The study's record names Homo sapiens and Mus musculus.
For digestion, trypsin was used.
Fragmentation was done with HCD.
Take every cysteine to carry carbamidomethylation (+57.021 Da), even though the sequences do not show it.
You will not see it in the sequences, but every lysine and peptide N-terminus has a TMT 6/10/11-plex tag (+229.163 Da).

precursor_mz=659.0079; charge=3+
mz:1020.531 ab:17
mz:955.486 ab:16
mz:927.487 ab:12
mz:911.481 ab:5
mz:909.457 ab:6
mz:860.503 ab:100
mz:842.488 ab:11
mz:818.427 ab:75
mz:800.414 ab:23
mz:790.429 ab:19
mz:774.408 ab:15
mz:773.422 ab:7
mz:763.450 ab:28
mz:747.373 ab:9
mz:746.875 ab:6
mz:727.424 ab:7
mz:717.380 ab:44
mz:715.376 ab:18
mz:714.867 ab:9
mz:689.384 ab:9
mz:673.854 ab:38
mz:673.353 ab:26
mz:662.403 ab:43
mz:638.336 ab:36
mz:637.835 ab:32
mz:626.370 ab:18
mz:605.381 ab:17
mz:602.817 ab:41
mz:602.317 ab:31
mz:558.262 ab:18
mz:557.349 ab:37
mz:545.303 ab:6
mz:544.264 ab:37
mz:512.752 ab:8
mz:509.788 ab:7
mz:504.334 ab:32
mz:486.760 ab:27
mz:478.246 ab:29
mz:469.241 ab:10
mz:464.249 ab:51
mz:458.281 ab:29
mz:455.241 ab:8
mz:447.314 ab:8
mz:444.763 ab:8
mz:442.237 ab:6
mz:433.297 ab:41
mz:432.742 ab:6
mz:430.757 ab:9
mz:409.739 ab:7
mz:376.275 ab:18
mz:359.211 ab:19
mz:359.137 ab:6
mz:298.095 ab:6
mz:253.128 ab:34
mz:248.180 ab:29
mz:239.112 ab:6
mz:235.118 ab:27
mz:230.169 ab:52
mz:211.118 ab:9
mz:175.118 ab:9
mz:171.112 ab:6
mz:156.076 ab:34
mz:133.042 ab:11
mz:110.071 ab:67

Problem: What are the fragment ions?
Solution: 376.28: y1 +K; 433.30: y2 +G; 504.33: y3 +A; 605.38: y4 +T; 662.40: y5 +G; 763.45: y6 +T; 860.50: y7 +P; 430.76: y7++; 1020.53: y8 +C; 359.21: b1 +E; 458.28: b2 +V; 557.35: b3 +V; 717.38: b4 +C; 818.43: b5 +T; 955.49: b6 +H; 478.25: b6++; 558.26: b7++ +C; 842.49: y7-H2O; 800.41: b5-H2O; 469.24: b6-H2O++; 689.38: a4; 790.43: a5; 927.49: a6; 211.12: TH-CO internal; 239.11: TH internal; 298.10: HC internal; 359.14: CPT internal; 110.07: imm. H; 133.04: imm. C(cam); 230.17: tag ion

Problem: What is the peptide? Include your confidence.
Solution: EVVCTHCPTGTAGK, 99%

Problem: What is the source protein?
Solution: Laminin subunit gamma-1 (Lamc1, P02468, Mus musculus), residues 787 to 800.

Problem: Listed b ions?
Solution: b1, b2, b3, b4, b5, b6 and b7.